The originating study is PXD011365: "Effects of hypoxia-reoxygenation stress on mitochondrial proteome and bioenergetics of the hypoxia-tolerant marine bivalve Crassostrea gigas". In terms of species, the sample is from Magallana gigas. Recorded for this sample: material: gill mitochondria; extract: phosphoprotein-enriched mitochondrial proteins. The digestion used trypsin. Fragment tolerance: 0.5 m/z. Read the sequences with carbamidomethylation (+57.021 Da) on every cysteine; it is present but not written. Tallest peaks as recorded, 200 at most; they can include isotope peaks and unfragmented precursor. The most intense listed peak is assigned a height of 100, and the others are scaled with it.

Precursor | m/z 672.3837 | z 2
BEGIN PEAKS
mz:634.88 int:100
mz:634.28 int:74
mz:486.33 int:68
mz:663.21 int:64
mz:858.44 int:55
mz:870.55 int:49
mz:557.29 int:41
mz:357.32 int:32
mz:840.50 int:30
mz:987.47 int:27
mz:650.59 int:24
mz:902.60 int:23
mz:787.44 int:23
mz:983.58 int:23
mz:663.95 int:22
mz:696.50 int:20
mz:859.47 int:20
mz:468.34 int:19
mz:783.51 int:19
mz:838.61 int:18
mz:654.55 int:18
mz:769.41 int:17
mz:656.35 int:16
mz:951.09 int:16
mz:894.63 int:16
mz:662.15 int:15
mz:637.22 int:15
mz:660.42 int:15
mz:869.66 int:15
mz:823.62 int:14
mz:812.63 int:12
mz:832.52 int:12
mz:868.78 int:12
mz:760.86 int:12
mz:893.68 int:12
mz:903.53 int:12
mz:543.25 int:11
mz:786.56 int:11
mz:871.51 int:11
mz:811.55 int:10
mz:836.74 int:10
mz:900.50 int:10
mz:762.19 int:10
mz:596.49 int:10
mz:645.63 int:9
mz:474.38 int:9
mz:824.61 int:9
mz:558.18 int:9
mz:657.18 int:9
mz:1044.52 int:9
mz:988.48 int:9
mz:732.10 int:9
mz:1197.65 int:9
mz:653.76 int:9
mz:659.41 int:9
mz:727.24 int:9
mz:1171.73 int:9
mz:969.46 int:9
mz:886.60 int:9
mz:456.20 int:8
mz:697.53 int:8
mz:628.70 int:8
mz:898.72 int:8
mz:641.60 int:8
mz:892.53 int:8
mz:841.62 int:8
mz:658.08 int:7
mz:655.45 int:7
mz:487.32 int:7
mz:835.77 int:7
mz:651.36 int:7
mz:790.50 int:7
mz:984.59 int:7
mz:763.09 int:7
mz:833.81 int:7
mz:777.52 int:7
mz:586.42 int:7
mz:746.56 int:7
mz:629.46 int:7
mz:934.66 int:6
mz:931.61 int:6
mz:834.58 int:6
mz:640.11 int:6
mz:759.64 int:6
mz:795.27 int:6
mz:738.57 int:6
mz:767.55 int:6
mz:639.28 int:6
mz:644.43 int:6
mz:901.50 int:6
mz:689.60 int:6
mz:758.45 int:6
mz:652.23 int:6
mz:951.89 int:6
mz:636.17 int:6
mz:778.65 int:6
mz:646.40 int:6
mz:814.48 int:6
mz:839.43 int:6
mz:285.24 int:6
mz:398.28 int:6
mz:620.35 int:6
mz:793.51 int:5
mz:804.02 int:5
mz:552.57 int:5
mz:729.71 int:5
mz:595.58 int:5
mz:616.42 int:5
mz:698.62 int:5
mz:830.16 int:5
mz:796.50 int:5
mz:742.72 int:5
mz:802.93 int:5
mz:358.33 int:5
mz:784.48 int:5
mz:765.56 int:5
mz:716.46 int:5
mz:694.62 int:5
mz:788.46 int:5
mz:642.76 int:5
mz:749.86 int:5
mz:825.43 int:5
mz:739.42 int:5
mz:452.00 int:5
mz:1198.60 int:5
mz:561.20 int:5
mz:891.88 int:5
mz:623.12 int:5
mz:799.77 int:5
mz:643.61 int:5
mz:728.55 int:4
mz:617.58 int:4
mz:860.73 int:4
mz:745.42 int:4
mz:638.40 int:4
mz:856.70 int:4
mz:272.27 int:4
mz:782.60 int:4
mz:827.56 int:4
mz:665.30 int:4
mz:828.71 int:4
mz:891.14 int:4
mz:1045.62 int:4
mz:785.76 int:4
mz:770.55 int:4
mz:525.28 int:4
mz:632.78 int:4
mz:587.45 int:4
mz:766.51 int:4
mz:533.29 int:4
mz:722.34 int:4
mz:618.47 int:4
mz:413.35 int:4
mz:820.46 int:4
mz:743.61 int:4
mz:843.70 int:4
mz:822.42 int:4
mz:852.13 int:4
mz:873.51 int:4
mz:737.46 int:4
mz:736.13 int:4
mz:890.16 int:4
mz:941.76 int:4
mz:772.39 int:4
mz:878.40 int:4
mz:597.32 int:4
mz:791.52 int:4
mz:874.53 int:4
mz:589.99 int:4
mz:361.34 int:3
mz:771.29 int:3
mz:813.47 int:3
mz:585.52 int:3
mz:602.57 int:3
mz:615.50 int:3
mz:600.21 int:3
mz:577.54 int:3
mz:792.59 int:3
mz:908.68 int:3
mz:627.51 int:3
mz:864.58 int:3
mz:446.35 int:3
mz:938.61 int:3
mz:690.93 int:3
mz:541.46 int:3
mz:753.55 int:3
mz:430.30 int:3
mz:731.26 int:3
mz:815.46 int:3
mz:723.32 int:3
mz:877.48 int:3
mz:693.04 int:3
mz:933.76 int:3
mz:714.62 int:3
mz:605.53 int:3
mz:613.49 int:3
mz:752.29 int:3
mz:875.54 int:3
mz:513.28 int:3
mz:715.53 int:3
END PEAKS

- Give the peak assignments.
  y4 (486.33); parent-H2O++ (663.21); b9 (858.44); y8 (870.55); y5 (557.29); y3 (357.32); b9-H2O (840.50); b10 (987.47); b8 (787.44); y9 (983.58); b9 13C (859.47); y7 (783.51); b8-H2O (769.41); b7-H2O (656.35); b6-H2O (543.25); y8 13C (871.51); b5 (474.38); y5 13C (558.18); b7-H2O 13C (657.18); b10 13C (988.48); b12 (1197.65); y11 (1171.73); b10-H2O (969.46); b5-H2O (456.20); b9-H2O 13C (841.62); y4 13C (487.32); y9 13C (984.59); y3 13C (358.33); y7 13C (784.48); b8 13C (788.46); b12 13C (1198.60); b6 (561.20); b8-H2O 13C (770.55)

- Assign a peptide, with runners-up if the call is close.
  1. ATGMLSLLAEPLK | 99%